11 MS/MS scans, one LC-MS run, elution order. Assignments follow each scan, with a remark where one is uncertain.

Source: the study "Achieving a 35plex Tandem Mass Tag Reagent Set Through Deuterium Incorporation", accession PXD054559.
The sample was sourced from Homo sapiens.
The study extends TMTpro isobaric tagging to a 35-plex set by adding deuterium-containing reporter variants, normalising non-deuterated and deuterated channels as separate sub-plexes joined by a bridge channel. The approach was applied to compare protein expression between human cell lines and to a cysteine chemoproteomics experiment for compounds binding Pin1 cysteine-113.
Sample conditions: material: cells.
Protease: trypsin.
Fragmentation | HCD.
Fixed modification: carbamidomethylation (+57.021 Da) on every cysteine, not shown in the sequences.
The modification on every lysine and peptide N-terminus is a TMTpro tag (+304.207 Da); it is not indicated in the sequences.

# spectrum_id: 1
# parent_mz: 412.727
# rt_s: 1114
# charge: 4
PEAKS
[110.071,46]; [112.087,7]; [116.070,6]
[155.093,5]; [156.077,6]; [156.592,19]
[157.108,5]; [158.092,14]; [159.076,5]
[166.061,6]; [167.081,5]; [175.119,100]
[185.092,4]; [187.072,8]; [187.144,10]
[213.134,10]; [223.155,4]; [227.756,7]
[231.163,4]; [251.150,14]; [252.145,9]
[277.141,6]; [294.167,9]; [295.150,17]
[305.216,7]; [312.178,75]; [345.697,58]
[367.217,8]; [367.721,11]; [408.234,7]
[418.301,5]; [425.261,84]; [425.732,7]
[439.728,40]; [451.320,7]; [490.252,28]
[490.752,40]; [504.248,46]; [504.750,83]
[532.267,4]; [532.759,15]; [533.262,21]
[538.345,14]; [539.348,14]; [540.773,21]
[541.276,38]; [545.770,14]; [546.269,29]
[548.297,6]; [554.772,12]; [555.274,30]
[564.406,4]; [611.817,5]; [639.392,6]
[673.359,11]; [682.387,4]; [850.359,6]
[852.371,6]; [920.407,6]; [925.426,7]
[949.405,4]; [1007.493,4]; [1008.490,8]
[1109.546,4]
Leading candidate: RNDMGETLLHR with an M+2 precursor (0.99)
What each peak is:
| m/z | ion |
|---|---|
| 175.119 | y1 |
| 312.178 | y2 |
| 156.592 | y2^2 |
| 425.261 | y3 |
| 213.134 | y3^2 |
| 538.345 | y4 |
| 639.392 | y5 |
| 231.163 | b1^2 |
| 345.697 | b3^2 |
| 439.728 | b5^2 |
| 1007.493 | b6 |
| 504.248 | b6^2 |
| 554.772 | b7^2 |
| 157.108 | y1-H2O |
| 158.092 | y1-NH3 |
| 294.167 | y2-H2O |
| 295.150 | y2-NH3 |
| 408.234 | y3-NH3 |
| 673.359 | b3-NH3 |
| 545.770 | b7-H2O^2 |
| 159.076 | GE-CO internal |
| 187.072 | GE internal |
| 223.155 | LH-CO internal |
| 251.150 | LH internal |
| 110.071 | immonium H |
| 112.087 | immonium R-NH3 |
| 305.216 | intact tag |
| 504.750 | b6^2 13C |
| 539.348 | y4 13C |
| 546.269 | b7-H2O^2 13C |
| 555.274 | b7^2 13C |
| 1008.490 | b6 13C |

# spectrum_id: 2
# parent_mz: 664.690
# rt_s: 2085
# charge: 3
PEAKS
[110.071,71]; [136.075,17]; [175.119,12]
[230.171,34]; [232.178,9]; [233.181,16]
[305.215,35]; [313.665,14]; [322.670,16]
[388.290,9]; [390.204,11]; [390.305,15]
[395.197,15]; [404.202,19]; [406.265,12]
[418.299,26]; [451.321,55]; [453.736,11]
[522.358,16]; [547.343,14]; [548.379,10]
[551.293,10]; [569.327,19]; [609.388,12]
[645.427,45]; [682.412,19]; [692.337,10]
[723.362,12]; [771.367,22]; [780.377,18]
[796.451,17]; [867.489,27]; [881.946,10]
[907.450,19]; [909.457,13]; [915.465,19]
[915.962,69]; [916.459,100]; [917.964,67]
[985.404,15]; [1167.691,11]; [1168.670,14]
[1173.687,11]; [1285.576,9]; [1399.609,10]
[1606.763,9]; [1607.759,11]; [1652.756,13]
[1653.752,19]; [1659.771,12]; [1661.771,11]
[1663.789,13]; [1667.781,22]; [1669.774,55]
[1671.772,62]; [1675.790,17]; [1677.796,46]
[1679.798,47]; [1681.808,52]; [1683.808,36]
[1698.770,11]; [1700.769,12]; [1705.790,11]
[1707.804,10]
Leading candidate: IETNENNLESAK with a sodium ion in place of a proton (+21.982 Da) (unlocalised) (0.40); anything else (0.60)
What each peak is:
| m/z | ion |
|---|---|
| 451.321 | y1 |
| 522.358 | y2 |
| 609.388 | y3 |
| 551.293 | y7^2 |
| 723.362 | y10^2 |
| 418.299 | b1 |
| 547.343 | b2 |
| 390.305 | a1 |
| 305.215 | intact tag |

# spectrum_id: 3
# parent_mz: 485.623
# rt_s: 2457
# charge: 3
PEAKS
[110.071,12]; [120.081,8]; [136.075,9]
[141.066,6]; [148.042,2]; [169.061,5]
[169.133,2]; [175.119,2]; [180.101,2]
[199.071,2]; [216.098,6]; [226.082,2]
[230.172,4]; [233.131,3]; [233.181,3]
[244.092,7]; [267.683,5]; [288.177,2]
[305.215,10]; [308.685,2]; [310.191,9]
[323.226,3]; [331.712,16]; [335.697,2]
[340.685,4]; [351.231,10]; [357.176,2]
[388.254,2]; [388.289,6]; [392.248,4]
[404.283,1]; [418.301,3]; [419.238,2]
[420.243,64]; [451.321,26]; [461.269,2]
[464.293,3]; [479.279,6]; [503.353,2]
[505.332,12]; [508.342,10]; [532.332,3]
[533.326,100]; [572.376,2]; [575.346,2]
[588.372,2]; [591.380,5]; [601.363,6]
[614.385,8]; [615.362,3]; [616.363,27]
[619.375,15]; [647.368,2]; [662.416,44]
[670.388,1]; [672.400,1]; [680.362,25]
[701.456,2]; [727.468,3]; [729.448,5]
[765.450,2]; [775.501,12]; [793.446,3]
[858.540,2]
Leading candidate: DIM[+15.9949]LAT[-18.0106]GK (0.90)
What each peak is:
| m/z | ion |
|---|---|
| 451.321 | y1 |
| 508.342 | y2 |
| 591.380 | y3 |
| 662.416 | y4 |
| 331.712 | y4^2 |
| 775.501 | y5 |
| 388.254 | y5^2 |
| 420.243 | b1 |
| 533.326 | b2 |
| 680.362 | b3 |
| 793.446 | b4 |
| 858.540 | y6-CH4SO |
| 616.363 | b3-CH4SO |
| 729.448 | b4-CH4SO |
| 392.248 | a1 |
| 505.332 | a2 |
| 765.450 | a4 |
| 464.293 | prec-CH4SO^3 |
| 141.066 | T[-18.0106]G internal |
| 305.215 | intact tag |

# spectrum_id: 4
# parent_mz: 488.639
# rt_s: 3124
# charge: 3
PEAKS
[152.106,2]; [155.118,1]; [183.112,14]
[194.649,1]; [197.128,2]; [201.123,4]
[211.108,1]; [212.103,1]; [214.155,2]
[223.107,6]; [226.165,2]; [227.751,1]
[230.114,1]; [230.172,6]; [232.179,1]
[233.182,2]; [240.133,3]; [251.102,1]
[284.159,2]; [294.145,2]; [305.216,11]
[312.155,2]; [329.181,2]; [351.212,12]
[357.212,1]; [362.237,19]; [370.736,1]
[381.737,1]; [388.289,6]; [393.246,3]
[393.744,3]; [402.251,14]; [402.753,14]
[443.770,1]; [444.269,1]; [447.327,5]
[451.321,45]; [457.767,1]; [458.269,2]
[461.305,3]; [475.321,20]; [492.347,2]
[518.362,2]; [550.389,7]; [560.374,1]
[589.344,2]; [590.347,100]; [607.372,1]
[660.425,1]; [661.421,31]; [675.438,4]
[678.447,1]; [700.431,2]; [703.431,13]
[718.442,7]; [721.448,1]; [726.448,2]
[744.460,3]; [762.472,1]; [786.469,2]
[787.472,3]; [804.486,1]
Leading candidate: GIDLT[-18.0106]QVK (0.90)
What each peak is:
| m/z | ion |
|---|---|
| 451.321 | y1 |
| 226.165 | y1^2 |
| 550.389 | y2 |
| 678.447 | y3 |
| 362.237 | b1 |
| 475.321 | b2 |
| 590.347 | b3 |
| 703.431 | b4 |
| 786.469 | b5 |
| 661.421 | y3-NH3 |
| 744.460 | y4-NH3 |
| 447.327 | a2 |
| 675.438 | a4 |
| 197.128 | LT[-18.0106] internal |
| 212.103 | T[-18.0106]Q internal |
| 294.145 | DLT[-18.0106]-H2O internal |
| 312.155 | DLT[-18.0106] internal |
| 305.216 | intact tag |

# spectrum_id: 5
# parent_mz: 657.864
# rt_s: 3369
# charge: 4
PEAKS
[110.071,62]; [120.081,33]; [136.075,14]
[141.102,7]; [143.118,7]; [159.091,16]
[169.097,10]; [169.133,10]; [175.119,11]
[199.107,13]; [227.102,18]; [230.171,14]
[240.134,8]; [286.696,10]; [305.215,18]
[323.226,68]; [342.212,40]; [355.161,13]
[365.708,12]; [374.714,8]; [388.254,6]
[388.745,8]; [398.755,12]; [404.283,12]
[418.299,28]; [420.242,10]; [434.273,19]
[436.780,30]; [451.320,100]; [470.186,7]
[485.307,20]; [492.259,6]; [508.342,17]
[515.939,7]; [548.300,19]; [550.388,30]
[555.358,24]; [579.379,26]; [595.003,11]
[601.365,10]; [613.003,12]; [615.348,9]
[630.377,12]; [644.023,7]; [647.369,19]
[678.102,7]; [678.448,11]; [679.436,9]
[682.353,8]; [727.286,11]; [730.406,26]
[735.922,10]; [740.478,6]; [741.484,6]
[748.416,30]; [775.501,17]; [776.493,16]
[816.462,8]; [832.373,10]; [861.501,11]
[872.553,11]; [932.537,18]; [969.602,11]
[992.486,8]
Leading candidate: DGAVTLAPAADDAGEPPPVAGK with an M+1 precursor (0.99)
What each peak is:
| m/z | ion |
|---|---|
| 451.320 | y1 |
| 508.342 | y2 |
| 579.379 | y3 |
| 678.448 | y4 |
| 775.501 | y5 |
| 388.254 | y5^2 |
| 872.553 | y6 |
| 436.780 | y6^2 |
| 969.602 | y7 |
| 485.307 | y7^2 |
| 420.242 | b1 |
| 548.300 | b3 |
| 647.369 | b4 |
| 748.416 | b5 |
| 861.501 | b6 |
| 932.537 | b7 |
| 730.406 | b5-H2O |
| 240.134 | APA internal |
| 355.161 | PAAD internal |
| 470.186 | PAADD internal |
| 305.215 | intact tag |

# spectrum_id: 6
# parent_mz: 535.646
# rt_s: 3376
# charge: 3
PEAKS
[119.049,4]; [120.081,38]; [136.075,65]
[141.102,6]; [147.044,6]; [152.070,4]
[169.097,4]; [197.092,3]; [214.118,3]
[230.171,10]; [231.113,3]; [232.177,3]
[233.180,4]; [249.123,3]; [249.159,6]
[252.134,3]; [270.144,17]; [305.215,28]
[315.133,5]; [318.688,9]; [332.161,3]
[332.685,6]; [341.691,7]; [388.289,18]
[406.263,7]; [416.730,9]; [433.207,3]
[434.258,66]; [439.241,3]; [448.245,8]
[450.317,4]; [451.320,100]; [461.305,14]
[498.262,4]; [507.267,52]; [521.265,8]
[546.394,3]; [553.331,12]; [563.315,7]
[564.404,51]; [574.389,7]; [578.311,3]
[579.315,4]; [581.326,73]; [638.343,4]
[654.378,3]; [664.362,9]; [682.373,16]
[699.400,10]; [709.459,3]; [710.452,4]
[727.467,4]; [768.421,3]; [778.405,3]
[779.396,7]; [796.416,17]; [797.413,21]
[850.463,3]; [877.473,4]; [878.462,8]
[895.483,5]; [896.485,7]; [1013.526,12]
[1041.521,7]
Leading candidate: no confident match

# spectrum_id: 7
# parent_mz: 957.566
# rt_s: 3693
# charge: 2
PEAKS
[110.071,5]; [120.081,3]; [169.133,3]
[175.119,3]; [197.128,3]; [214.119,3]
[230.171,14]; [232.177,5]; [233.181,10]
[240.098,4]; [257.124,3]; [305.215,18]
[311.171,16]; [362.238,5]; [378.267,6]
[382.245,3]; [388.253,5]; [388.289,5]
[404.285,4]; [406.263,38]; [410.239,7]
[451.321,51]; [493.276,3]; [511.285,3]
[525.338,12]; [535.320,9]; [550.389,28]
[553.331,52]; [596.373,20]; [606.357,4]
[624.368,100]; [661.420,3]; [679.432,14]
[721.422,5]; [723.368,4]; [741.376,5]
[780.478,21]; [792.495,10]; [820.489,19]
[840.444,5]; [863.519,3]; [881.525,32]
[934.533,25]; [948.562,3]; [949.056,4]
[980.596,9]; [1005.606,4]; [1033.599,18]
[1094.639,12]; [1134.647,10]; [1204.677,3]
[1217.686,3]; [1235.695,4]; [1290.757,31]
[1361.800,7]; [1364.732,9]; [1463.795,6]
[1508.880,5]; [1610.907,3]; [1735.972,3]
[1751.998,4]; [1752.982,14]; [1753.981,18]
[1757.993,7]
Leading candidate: TFAPVNVTTEVK (0.99)
What each peak is:
| m/z | ion |
|---|---|
| 451.321 | y1 |
| 550.389 | y2 |
| 679.432 | y3 |
| 780.478 | y4 |
| 881.525 | y5 |
| 980.596 | y6 |
| 1094.639 | y7 |
| 1290.757 | y9 |
| 1361.800 | y10 |
| 406.263 | b1 |
| 553.331 | b2 |
| 624.368 | b3 |
| 721.422 | b4 |
| 820.489 | b5 |
| 934.533 | b6 |
| 1033.599 | b7 |
| 1134.647 | b8 |
| 1235.695 | b9 |
| 1364.732 | b10 |
| 1463.795 | b11 |
| 661.420 | y3-H2O |
| 863.519 | y5-H2O |
| 535.320 | b2-H2O |
| 606.357 | b3-H2O |
| 1217.686 | b9-H2O |
| 378.267 | a1 |
| 525.338 | a2 |
| 596.373 | a3 |
| 792.495 | a5 |
| 1005.606 | a7 |
| 948.562 | prec-H2O^2 |
| 949.056 | prec-NH3^2 |
| 169.133 | PV-CO internal |
| 197.128 | PV internal |
| 214.119 | VN internal |
| 311.171 | PVN internal |
| 410.239 | PVNV internal |
| 511.285 | PVNVT internal |
| 120.081 | immonium F |
| 305.215 | intact tag |

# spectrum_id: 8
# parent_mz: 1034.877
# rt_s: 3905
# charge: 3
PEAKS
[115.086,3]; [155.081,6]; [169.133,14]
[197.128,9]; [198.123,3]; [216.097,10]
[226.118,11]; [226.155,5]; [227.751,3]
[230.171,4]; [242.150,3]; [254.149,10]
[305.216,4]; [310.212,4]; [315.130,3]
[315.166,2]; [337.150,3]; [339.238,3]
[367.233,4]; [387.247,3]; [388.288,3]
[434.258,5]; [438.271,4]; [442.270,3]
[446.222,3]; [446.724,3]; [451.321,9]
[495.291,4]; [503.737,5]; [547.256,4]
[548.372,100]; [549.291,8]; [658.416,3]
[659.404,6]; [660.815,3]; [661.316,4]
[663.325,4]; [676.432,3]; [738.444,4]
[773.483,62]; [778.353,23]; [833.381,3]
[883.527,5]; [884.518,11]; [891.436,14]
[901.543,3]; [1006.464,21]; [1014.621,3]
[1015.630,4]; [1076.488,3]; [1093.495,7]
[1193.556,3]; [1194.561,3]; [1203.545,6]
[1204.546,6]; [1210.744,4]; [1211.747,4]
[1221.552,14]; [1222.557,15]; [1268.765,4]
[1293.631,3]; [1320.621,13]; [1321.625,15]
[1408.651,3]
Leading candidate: EDNDLDSQVSQEGLGPVLQPQPK with an M+1 precursor (0.50); EDNDLDSQVSQ[+0.9840]EGLGPVLQPQPK (0.30); anything else (0.20)
What each peak is for the leading candidate:
| m/z | ion |
|---|---|
| 451.321 | y1 |
| 548.372 | y2 |
| 676.432 | y3 |
| 773.483 | y4 |
| 387.247 | y4^2 |
| 901.543 | y5 |
| 1014.621 | y6 |
| 1210.744 | y8 |
| 434.258 | b1 |
| 663.325 | b3 |
| 778.353 | b4 |
| 891.436 | b5 |
| 1006.464 | b6 |
| 1093.495 | b7 |
| 1221.552 | b8 |
| 1320.621 | b9 |
| 658.416 | y3-H2O |
| 659.404 | y3-NH3 |
| 884.518 | y5-NH3 |
| 1203.545 | b8-H2O |
| 1193.556 | a8 |
| 155.081 | GP internal |
| 169.133 | PV-CO internal |
| 197.128 | PV internal |
| 198.123 | QP-CO internal |
| 216.097 | SQ internal |
| 226.118 | QP internal |
| 242.150 | LQ internal |
| 254.149 | GPV internal |
| 310.212 | PVL internal |
| 315.130 | QEG internal |
| 315.166 | SQV internal |
| 367.233 | LGPV internal |
| 438.271 | PVLQ internal |
| 305.216 | intact tag |
| 1015.630 | y6 13C |
| 1194.561 | a8 13C |
| 1204.546 | b8-H2O 13C |
| 1211.747 | y8 13C |
| 1222.557 | b8 13C |
| 1321.625 | b9 13C |

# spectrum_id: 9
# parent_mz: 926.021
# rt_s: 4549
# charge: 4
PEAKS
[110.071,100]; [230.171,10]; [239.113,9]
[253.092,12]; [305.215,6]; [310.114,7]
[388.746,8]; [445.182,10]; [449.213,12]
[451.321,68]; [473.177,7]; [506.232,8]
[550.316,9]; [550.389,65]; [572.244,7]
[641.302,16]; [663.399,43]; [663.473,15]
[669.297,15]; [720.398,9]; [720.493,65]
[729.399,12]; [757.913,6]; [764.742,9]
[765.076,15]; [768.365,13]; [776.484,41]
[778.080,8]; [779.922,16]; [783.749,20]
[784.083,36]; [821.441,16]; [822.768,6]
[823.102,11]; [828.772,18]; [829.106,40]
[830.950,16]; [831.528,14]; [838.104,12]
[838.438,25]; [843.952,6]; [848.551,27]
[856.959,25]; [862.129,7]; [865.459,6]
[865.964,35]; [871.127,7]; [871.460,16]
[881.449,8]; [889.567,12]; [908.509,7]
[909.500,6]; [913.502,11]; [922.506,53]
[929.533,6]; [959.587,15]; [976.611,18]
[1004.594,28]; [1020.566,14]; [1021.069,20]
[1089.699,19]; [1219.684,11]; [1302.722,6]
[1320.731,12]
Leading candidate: STGLILDSGATHTTAIPVHDGYVLQQGIVK with an M+1 precursor (0.99)
What each peak is:
| m/z | ion |
|---|---|
| 451.321 | y1 |
| 550.389 | y2 |
| 663.473 | y3 |
| 720.493 | y4 |
| 848.551 | y5 |
| 976.611 | y6 |
| 1089.699 | y7 |
| 550.316 | b3 |
| 663.399 | b4 |
| 776.484 | b5 |
| 889.567 | b6 |
| 1004.594 | b7 |
| 1219.684 | b10 |
| 1320.731 | b11 |
| 729.399 | b12^2 |
| 779.922 | b13^2 |
| 865.964 | b15^2 |
| 922.506 | b16^2 |
| 1020.566 | b18^2 |
| 764.742 | b20^3 |
| 783.749 | b21^3 |
| 838.104 | b22^3 |
| 871.127 | b23^3 |
| 831.528 | y5-NH3 |
| 959.587 | y6-NH3 |
| 1302.722 | b11-H2O |
| 720.398 | b12-H2O^2 |
| 821.441 | b14-H2O^2 |
| 856.959 | b15-H2O^2 |
| 913.502 | b16-H2O^2 |
| 239.113 | TH internal |
| 253.092 | HD internal |
| 310.114 | HDG internal |
| 449.213 | PVHD internal |
| 473.177 | HDGY internal |
| 506.232 | PVHDG internal |
| 669.297 | PVHDGY internal |
| 110.071 | immonium H |
| 305.215 | intact tag |
| 765.076 | b20^3 13C |
| 784.083 | b21^3 13C |
| 838.438 | b22^3 13C |
| 871.460 | b23^3 13C |
| 1021.069 | b18^2 13C |

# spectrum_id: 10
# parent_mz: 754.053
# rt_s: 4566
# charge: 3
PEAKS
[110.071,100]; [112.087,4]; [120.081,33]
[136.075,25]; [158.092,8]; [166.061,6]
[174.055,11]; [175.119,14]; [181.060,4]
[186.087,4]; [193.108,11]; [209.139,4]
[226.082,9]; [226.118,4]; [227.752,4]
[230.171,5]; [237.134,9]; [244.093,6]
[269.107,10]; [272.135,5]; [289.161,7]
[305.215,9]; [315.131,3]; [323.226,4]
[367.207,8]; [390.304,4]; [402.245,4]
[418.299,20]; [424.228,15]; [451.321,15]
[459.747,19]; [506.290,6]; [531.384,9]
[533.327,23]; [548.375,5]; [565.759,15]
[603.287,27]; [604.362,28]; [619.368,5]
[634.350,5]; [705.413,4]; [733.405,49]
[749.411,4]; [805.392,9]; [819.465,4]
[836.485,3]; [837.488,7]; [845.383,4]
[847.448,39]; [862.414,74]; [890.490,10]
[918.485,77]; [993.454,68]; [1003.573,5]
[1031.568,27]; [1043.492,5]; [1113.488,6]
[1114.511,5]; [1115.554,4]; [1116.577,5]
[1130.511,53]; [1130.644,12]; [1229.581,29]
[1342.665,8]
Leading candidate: LDAENAIVHMGGQW[+31.9898]LGGR (0.90)
What each peak is:
| m/z | ion |
|---|---|
| 175.119 | y1 |
| 289.161 | y3 |
| 402.245 | y4 |
| 805.392 | y7 |
| 862.414 | y8 |
| 993.454 | y9 |
| 1130.511 | y10 |
| 565.759 | y10^2 |
| 1229.581 | y11 |
| 1342.665 | y12 |
| 418.299 | b1 |
| 533.327 | b2 |
| 604.362 | b3 |
| 733.405 | b4 |
| 847.448 | b5 |
| 918.485 | b6 |
| 1031.568 | b7 |
| 1130.644 | b8 |
| 634.350 | b9^2 |
| 158.092 | y1-NH3 |
| 272.135 | y3-NH3 |
| 603.287 | y5-NH3 |
| 845.383 | y8-NH3 |
| 1113.488 | y10-NH3 |
| 390.304 | a1 |
| 705.413 | a4 |
| 890.490 | a6 |
| 1003.573 | a7 |
| 186.087 | NA internal |
| 209.139 | VH-CO internal |
| 226.082 | EN-H2O internal |
| 237.134 | VH internal |
| 244.093 | EN internal |
| 269.107 | HM internal |
| 315.131 | AEN internal |
| 110.071 | immonium H |
| 112.087 | immonium R-NH3 |
| 305.215 | intact tag |

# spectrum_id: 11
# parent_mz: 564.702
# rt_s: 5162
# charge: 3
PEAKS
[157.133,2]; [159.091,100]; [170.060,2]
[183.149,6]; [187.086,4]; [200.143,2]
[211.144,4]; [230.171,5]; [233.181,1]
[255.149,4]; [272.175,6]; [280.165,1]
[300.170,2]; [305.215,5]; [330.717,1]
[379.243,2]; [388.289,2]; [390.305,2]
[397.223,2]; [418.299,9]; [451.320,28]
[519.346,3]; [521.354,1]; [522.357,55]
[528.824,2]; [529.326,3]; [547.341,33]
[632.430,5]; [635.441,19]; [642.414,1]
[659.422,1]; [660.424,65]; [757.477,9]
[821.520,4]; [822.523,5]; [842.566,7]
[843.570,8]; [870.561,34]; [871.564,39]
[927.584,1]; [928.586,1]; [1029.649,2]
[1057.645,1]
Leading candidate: LELPLWLAK with an M+1 precursor (0.90)
What each peak is:
| m/z | ion |
|---|---|
| 451.320 | y1 |
| 522.357 | y2 |
| 635.441 | y3 |
| 821.520 | y4 |
| 418.299 | b1 |
| 547.341 | b2 |
| 660.424 | b3 |
| 757.477 | b4 |
| 870.561 | b5 |
| 529.326 | b2-H2O |
| 642.414 | b3-H2O |
| 390.305 | a1 |
| 519.346 | a2 |
| 632.430 | a3 |
| 842.566 | a5 |
| 183.149 | LP-CO internal |
| 211.144 | LP internal |
| 272.175 | LW-CO internal |
| 300.170 | LW internal |
| 397.223 | PLW internal |
| 159.091 | immonium W |
| 305.215 | intact tag |
| 822.523 | y4 13C |
| 843.570 | a5 13C |
| 871.564 | b5 13C |